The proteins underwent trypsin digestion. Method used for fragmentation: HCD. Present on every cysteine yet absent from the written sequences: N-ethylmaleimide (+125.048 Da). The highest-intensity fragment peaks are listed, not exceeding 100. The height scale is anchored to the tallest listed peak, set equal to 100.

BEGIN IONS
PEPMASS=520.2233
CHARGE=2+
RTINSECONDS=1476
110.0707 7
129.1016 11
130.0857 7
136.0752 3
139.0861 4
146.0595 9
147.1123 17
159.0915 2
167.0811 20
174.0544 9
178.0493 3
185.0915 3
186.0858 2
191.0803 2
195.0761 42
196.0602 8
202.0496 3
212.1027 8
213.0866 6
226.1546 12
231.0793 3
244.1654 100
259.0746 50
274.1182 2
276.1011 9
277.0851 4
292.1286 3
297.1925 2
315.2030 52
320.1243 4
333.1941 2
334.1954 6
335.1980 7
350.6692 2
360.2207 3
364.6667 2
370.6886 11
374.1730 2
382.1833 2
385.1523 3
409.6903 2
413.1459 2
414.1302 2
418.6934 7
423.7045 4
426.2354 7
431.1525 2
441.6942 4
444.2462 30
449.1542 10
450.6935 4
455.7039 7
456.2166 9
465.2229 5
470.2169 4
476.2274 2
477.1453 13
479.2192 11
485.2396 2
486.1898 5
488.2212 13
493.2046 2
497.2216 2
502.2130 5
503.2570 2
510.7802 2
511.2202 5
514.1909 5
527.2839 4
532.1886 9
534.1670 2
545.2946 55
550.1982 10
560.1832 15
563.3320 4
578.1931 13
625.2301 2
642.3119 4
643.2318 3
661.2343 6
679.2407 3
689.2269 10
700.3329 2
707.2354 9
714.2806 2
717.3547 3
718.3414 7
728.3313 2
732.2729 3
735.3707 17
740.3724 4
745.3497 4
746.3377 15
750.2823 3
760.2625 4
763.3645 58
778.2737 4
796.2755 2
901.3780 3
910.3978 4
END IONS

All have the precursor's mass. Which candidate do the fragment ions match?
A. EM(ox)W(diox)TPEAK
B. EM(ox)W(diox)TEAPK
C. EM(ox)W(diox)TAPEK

It is B, EM(ox)W(diox)TEAPK.

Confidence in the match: 90%
Ion assignments: 129.1016 y(1)-18; 130.0857 y(1)-17; 147.1123 y(1); 159.0915 Imm-W; 213.0866 b(2)-64; 226.1546 y(2)-18; 244.1654 y(2); 259.0746 b(2)-18; 277.0851 b(2); 292.1286 int. W(diox)T-28; 297.1925 y(3)-18; 315.2030 y(3); 320.1243 int. W(diox)T; 382.1833 y(6)^2; 423.7045 y(7)-64^2; 426.2354 y(4)-18; 444.2462 y(4); 455.7039 y(7)^2; 477.1453 b(3)-18; 488.2212 p-64^2; 511.2202 p-18^2; 527.2839 y(5)-18; 545.2946 y(5); 578.1931 b(4)-18; 707.2354 b(5)-18; 745.3497 y(6)-18; 746.3377 y(6)-17; 763.3645 y(6); 778.2737 b(6)-18; 796.2755 b(6); 910.3978 y(7)